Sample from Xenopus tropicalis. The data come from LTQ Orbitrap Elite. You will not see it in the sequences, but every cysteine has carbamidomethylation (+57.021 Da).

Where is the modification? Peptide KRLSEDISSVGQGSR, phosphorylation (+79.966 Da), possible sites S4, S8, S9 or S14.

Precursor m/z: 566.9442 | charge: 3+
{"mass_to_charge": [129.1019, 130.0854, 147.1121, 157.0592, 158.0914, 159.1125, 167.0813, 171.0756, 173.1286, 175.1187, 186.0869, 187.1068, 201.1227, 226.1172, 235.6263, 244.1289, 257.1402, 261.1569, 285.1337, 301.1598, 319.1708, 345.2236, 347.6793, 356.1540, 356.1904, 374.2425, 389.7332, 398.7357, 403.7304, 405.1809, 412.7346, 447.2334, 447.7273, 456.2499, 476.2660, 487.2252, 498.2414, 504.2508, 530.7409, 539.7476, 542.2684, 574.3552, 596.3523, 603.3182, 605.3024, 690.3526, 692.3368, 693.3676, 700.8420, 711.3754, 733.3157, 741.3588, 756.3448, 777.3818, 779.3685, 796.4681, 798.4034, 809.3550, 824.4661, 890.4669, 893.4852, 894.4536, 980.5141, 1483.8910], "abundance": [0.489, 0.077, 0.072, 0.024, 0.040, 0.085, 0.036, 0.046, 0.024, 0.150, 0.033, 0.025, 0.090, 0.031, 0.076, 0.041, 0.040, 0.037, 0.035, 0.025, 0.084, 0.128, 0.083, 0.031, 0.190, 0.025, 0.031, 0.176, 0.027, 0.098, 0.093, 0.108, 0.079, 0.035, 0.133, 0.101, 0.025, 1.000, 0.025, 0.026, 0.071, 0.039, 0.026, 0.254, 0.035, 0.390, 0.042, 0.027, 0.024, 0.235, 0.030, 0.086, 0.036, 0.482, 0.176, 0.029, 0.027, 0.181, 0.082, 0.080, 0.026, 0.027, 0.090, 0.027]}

Site: S4. Peptide: KRLS[Phospho]EDISSVGQGSR. Looking at b6^2 at 405.1809, b6 at 809.3550 and y9 at 890.4669, the match is with S4, not with S8. When tested against b6^2 at 405.1809, y7 at 690.3526 and b6 at 809.3550, the placement at S4 holds and the placement at S9 does not. Placement on S4 fits y5 at 504.2508, y6 at 603.3182 and y7 at 690.3526; placement on S14 does not.

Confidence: confident
Ion assignments:
y1: 175.1187
y3: 319.1708
y4: 447.2334
y5: 504.2508
y6: 603.3182
y7: 690.3526
y8: 777.3818
y9: 890.4669
b6: 809.3550
b6^2: 405.1809
y1-NH3: 158.0914
y3-H2O: 301.1598
y5-NH3: 487.2252
b5-H3PO4: 596.3523
b6-H3PO4: 711.3754
b6-H3PO4^2: 356.1904
b7-H3PO4: 824.4661
b7-H3PO4^2: 412.7346
b8-H3PO4^2: 456.2499
b9-H2O^2: 539.7476
int SV-CO: 159.1125
int IS-CO: 173.1286
int GQ: 186.0869
int SV: 187.1068
int IS: 201.1227
int SVG-H2O: 226.1172
int SVG: 244.1289